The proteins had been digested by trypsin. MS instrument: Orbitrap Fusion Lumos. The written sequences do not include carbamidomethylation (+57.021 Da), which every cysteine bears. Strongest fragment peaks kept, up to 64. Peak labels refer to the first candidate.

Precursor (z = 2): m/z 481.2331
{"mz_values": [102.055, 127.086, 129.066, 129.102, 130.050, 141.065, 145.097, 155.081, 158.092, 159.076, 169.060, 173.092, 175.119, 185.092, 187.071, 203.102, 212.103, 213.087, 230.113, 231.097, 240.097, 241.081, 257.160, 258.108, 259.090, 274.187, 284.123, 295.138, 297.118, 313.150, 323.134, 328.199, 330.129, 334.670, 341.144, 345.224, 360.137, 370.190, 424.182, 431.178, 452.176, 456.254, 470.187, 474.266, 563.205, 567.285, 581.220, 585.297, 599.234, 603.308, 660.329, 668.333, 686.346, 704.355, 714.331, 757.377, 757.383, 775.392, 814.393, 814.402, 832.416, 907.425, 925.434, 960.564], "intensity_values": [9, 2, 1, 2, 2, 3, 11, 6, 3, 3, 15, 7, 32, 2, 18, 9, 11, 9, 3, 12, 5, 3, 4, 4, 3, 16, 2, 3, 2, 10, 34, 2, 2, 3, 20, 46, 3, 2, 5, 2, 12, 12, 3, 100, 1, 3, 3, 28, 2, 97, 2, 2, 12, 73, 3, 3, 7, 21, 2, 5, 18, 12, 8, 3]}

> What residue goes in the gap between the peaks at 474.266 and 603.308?
The gap comes to 129.042. The residue that fits is glutamate (E), residue mass 129.043.

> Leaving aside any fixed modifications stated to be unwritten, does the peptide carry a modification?
No, none to report.

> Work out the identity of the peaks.
- 175.119: y1 +R
- 274.187: y2 +V
- 345.224: y3 +A
- 474.266: y4 +E
- 603.308: y5 +E
- 704.355: y6 +T
- 775.392: y7 +A
- 832.416: y8 +G
- 187.071: b2 +EG
- 258.108: b3 +A
- 158.092: y1-NH3
- 257.160: y2-NH3
- 328.199: y3-NH3
- 456.254: y4-H2O
- 585.297: y5-H2O
- 686.346: y6-H2O
- 757.383: y7-H2O
- 814.402: y8-H2O
- 169.060: b2-H2O
- 240.097: b3-H2O
- 341.144: b4-H2O
- 470.187: b5-H2O
- 599.234: b6-H2O
- 102.055: a1
- 159.076: a2
- 230.113: a3
- 129.066: int. GA
- 145.097: int. AT-CO
- 155.081: int. AT-H2O
- 173.092: int. AT
- 203.102: int. TE-CO
- 213.087: int. TE-H2O
- 231.097: int. TE
- 241.081: int. EE-H2O
- 259.090: int. EE
- 330.129: int. EEA
- 360.137: int. TEE
- 431.178: int. ATEE

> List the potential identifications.
1. EGATEEAVR [99%]

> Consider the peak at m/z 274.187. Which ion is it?
mz=274.187; ion=y2; description=the last 2 residues (VR), charge 1+

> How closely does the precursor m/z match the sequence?
Theory gives m/z 481.2329; the error is then +0.4 ppm.

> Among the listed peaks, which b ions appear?
b2 and b3.